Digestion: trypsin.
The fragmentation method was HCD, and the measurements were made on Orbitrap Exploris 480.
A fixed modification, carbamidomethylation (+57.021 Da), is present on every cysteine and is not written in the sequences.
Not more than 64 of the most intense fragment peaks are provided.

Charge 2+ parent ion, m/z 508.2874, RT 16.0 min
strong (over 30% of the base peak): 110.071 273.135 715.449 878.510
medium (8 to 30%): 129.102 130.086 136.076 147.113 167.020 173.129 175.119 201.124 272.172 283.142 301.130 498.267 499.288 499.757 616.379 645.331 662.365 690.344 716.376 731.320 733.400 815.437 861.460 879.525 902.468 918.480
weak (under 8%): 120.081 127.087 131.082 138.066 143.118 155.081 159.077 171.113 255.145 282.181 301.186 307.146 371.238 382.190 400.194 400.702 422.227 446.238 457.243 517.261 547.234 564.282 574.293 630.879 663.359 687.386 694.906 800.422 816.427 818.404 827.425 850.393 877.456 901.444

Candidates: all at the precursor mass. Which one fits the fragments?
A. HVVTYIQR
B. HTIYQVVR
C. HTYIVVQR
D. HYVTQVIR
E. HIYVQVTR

D, i.e. HYVTQVIR. Matched b and y ion counts: 2 for A, 2 for B, 2 for C, 5 for D and 2 for E.

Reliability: 98%
Annotation: {"imm(H)": 110.071, "y7": 878.510, "y6": 715.449, "a2": 273.135, "b2": 301.130, "y1": 175.119, "y5": 616.379, "precursor-H2O++": 499.288, "int. VT-CO": 173.129, "imm(Y)": 136.076, "int. VT": 201.124, "b3-H2O": 382.190}